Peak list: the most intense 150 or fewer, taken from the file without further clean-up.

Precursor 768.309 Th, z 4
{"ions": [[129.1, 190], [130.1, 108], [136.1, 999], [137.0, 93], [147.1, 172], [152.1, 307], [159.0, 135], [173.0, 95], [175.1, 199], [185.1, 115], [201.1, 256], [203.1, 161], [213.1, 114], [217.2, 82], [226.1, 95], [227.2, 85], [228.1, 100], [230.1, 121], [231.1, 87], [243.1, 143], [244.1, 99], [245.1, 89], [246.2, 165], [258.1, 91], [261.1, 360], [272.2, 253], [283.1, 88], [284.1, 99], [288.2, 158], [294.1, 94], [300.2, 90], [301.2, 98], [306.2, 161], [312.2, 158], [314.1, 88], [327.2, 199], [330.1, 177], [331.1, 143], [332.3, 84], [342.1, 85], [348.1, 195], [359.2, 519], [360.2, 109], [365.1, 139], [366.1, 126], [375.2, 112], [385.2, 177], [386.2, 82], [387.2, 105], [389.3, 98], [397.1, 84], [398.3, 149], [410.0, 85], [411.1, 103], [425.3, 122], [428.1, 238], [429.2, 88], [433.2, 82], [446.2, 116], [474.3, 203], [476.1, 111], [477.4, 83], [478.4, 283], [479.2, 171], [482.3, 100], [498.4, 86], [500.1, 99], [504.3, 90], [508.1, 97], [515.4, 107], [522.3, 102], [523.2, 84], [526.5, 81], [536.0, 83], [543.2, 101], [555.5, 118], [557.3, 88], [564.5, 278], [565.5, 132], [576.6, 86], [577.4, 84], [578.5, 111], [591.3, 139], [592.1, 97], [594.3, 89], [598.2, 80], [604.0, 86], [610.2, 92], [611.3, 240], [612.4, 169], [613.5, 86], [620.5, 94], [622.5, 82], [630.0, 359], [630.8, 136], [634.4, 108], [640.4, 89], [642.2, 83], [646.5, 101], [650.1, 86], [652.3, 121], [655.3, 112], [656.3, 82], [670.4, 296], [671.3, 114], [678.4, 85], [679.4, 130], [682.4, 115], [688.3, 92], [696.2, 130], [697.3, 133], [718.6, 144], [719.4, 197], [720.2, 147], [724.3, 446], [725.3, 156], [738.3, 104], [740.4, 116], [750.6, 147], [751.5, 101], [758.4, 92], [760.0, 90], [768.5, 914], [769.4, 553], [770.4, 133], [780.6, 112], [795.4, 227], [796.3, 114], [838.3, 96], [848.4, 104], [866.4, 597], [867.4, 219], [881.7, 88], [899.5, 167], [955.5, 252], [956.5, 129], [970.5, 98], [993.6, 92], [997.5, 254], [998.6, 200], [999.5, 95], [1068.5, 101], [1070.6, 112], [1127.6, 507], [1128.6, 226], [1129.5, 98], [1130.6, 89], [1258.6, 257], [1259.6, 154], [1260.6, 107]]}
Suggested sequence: RTS[Phospho]PSEGAMANDESAEVMGDGESAHDSPR
Probability correct: 0.75
Other contenders: RT[Phospho]SPSEGAMANDESAEVMGDGESAHDSPR [0.20]
The peaks do not settle the modification site.
From protein: GTPase-activating protein and VPS9 domain-containing protein 1 (Gapvd1, Q6PAR5); Measured neutral mass: 3069.207 Da
Peak identities (best match):
y2+ 272.2
y3+ 359.2
y4+ 474.3
y5+ 611.3
y6+ 682.4
y9+ 955.5
y10+ 1070.6
y11+ 1127.6
y12+ 1258.6
y12++ 630.0
b4+ 522.3
b6+ 738.3
b7+ 795.4
b8+ 866.4
b9+ 997.5
b10+ 1068.5
y5-NH3+ 594.3
b4-H2O+ 504.3
b5-H2O+ 591.3
b9-H3PO4+ 899.5
b10-H3PO4+ 970.5
a1+ 129.1
b8-H2O+ or b16-H2O++ 848.4
y3+ 13C 360.2
b7+ 13C 796.3
b8+ 13C 867.4
y9+ 13C 956.5
b9+ 13C 998.6
y11+ 13C 1128.6
y12+ 13C 1259.6

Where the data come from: This one is from Mus musculus. Mass spectrometer: Orbitrap Fusion Lumos. Expect fragment mass errors of up to 0.5 m/z.